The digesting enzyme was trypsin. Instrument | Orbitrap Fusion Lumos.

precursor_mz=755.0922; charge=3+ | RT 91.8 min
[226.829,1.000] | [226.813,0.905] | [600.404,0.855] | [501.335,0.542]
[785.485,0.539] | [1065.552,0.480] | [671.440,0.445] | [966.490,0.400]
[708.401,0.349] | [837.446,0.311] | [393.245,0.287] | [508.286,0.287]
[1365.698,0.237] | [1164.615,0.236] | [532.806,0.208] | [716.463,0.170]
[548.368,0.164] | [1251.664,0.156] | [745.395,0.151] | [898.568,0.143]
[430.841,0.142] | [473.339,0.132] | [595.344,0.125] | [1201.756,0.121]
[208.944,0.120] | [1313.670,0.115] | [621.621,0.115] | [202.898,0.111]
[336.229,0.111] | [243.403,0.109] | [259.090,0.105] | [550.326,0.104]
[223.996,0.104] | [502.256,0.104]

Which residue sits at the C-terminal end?
R, arginine.

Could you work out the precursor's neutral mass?
Applying (m/z − 1.00728) × 3 yields 2262.255 Da.

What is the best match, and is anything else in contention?
[+304.2071]-PVVANLNSVVEESLGLYR 99%

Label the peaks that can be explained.
508.286 = y4; 708.401 = y6; 837.446 = y7; 966.490 = y8; 1065.552 = y9; 1164.615 = y10; 1251.664 = y11; 1365.698 = y12; 501.335 = b2; 600.404 = b3; 671.440 = b4; 785.485 = b5; 898.568 = b6; 473.339 = a2; 259.090 = internal EE

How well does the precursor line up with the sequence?
Computed m/z 755.0921, giving +0.1 ppm error.

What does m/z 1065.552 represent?
The signal at m/z 1065.552 corresponds to y9, namely the last 9 residues (VEESLGLYR), charge 1+.